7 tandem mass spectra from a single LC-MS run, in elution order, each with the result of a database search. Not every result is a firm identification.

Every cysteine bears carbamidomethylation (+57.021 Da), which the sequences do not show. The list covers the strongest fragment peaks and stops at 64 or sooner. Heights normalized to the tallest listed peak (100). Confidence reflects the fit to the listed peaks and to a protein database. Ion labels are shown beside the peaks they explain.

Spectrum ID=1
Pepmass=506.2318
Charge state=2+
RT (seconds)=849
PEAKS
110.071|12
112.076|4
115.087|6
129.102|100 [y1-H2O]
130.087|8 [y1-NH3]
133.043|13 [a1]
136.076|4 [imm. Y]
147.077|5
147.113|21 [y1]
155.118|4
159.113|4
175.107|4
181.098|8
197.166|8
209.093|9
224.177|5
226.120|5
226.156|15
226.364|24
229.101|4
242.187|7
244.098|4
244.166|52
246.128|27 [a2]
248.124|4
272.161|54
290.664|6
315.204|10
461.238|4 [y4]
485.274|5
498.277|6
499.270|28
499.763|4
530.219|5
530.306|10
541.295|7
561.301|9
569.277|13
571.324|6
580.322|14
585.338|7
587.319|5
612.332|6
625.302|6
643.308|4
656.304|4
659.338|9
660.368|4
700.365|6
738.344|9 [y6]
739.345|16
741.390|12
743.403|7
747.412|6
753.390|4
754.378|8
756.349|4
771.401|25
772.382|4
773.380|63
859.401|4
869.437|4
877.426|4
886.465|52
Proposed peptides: {"CINYANEK": "45%"}

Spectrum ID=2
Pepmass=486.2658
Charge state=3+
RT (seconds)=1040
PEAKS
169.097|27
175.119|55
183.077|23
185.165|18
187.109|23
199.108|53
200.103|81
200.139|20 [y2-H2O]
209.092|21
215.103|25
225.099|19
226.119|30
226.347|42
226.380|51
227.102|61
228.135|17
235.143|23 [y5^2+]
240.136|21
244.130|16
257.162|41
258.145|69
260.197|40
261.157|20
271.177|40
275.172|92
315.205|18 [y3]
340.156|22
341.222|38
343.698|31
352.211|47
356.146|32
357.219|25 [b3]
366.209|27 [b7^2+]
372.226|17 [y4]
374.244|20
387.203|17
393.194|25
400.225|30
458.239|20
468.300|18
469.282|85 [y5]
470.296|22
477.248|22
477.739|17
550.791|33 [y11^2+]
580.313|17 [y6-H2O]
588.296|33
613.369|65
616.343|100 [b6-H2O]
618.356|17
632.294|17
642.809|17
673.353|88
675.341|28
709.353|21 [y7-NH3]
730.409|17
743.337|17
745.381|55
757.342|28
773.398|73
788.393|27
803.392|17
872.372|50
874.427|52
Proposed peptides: {"KVEPPT(-h2o)PQEPGPAK": "35%"}

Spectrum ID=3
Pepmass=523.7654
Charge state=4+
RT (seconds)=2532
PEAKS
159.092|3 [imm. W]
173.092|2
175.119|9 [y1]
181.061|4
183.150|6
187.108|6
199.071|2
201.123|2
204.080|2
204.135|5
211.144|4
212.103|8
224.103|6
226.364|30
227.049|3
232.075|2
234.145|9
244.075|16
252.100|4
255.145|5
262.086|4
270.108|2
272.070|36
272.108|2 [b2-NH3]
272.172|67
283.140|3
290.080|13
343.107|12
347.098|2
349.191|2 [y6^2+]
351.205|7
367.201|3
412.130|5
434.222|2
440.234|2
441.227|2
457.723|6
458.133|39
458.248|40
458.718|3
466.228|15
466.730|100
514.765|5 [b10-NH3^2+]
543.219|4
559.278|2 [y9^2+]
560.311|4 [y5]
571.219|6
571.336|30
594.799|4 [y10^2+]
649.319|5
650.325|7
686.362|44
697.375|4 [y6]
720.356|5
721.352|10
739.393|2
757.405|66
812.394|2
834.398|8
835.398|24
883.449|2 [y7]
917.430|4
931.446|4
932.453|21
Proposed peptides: {"CKEAVTTIAAYWHGTQVR via the M+1 peak": "50%"}

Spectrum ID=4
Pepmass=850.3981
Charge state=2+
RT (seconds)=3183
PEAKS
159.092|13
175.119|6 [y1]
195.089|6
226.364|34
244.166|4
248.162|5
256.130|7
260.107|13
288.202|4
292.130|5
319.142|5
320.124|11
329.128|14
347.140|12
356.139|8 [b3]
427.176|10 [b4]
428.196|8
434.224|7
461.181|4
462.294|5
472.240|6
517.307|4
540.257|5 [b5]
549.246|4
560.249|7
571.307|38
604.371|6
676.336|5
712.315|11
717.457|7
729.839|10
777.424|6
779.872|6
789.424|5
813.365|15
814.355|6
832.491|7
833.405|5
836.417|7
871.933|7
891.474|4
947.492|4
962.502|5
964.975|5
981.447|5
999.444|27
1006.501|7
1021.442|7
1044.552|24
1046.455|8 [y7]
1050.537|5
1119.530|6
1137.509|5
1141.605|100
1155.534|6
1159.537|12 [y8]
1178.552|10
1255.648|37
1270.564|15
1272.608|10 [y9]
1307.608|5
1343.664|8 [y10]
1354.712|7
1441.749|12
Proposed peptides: {"SMHAIIYLQCCFR via the M+1 peak": "65%"}

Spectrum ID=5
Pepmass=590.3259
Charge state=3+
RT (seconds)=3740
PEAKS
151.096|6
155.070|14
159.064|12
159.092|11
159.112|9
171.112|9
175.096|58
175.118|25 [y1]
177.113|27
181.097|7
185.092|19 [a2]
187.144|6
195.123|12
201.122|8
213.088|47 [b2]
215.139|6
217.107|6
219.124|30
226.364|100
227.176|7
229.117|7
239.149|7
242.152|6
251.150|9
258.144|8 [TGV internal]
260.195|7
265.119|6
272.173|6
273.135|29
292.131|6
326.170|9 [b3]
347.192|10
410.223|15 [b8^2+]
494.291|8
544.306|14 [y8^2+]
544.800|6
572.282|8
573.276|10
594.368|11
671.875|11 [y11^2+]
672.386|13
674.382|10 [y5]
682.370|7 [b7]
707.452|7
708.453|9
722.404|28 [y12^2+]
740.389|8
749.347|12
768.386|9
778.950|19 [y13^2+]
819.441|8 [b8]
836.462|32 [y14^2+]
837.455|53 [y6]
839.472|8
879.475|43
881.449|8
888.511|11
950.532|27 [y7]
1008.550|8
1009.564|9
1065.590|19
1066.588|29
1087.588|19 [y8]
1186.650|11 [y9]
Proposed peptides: {"PDLTGVVHIYEELKR": "99%"}
Monoisotopic mass: 1767.9519 Da | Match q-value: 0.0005 | Termini: one end was not made by the enzyme | Residues the ladder does not order: G5-V6, E11-K14

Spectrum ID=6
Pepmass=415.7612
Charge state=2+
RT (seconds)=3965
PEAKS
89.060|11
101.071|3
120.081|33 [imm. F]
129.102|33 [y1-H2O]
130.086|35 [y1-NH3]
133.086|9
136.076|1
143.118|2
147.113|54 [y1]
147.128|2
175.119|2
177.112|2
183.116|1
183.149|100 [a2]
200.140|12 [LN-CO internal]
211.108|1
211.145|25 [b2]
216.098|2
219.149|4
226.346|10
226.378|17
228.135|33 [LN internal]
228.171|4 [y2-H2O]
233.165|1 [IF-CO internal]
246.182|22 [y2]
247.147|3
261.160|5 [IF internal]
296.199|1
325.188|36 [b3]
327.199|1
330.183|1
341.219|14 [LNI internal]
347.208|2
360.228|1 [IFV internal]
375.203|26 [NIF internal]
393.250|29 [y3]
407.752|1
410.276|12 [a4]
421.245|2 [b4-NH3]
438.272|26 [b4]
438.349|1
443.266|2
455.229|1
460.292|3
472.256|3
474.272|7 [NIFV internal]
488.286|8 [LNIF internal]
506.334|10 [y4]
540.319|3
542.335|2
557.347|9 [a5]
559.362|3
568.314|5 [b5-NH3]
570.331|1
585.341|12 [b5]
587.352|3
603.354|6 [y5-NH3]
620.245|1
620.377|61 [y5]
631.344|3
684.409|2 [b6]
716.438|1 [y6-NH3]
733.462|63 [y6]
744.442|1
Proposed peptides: {"PLNIFVK": "99%"}
Monoisotopic mass: 829.5062 Da | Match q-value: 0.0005 | Termini: one end was not made by the enzyme | Residues the ladder does not order: none

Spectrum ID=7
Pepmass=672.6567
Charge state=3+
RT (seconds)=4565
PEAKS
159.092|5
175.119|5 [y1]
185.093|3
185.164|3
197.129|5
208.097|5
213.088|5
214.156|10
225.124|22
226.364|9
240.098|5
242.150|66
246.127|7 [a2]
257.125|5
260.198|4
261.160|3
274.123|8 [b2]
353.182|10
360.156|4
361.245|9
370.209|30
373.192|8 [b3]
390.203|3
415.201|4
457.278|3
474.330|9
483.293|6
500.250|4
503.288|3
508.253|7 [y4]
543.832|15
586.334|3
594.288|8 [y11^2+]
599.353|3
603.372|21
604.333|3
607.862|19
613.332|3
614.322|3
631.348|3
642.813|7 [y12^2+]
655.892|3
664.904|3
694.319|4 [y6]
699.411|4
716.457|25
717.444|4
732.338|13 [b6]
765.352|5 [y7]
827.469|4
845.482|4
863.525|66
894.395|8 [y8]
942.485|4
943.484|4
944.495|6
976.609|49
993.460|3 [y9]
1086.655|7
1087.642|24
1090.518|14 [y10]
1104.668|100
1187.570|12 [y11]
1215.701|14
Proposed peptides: {"CLVPDFPPPVEAADFGER": "90%"}
Monoisotopic mass: 2014.9459 Da | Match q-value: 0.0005 | Termini: one end was not made by the enzyme | Residues the ladder does not order: C1-L2, P4-F6, A13-D14, F15-E17

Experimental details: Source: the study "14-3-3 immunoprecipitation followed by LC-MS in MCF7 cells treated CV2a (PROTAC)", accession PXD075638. The biological material was derived from Homo sapiens. The study tests whether a molecular glue-based PROTAC (CV2a), linking a 14-3-3/ERα stabilizer to a VHL ligand, stabilizes the 14-3-3/ERα complex in cells. MCF7 cells were treated with vehicle (DMSO) or 10 µM CV2a for 6 or 24 h, and endogenous 14-3-3 was immunoprecipitated and its interactors were profiled by label-free LC-MS/MS. Recorded for this sample: strain: MCF7; material: cells; extract: pan-14-3-3 immunoprecipitation. Peptides were produced with trypsin as the protease. The instrument in this experiment was Orbitrap Exploris 480; ions were fragmented by HCD.